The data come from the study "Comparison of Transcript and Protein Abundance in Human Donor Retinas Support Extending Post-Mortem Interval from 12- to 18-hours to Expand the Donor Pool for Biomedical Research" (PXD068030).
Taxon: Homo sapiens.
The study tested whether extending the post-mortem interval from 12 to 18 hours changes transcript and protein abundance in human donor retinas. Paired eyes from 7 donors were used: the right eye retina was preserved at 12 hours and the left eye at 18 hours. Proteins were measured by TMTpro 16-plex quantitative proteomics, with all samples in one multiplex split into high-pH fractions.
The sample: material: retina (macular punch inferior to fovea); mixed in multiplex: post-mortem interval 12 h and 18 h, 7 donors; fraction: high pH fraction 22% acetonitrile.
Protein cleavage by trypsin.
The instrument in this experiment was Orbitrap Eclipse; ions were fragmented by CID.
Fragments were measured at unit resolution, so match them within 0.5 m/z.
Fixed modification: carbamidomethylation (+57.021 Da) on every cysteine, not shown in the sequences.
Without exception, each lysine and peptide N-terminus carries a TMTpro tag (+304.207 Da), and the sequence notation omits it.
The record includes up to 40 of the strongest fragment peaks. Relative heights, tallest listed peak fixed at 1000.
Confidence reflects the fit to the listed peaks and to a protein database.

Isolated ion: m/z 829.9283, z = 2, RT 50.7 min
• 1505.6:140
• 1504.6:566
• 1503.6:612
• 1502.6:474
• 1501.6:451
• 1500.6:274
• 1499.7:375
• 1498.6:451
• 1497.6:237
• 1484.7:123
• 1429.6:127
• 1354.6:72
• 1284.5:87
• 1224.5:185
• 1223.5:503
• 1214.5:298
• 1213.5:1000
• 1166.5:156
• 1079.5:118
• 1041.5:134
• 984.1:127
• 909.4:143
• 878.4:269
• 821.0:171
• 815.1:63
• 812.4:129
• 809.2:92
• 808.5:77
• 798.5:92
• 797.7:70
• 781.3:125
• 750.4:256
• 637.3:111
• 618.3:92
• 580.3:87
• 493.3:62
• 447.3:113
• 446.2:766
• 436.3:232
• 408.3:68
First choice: MGSGIQYGDASLR
Reliability: 0.99
Modifications: only the fixed ones | Share of listed intensity explained: 54% | Bond coverage: 10 of 12 | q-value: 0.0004 | Protein: Ras-related protein Rab-4B (RAB4B, P61018) | Organism: Homo sapiens
Fragment annotation: 408.3 a1; 436.3 b1; 446.2 y4; 447.3 y4 isotope; 493.3 b2; 580.3 b3; 618.3 y6; 637.3 b4; 750.4 b5; 781.3 y7; 821.0 precursor-H2O++; 878.4 b6; 909.4 y8; 1041.5 b7; 1079.5 y10; 1166.5 y11; 1213.5 b9; 1214.5 b9 isotope; 1223.5 y12; 1224.5 y12 isotope; 1284.5 b10; 1354.6 b11-NH3; 1484.7 b12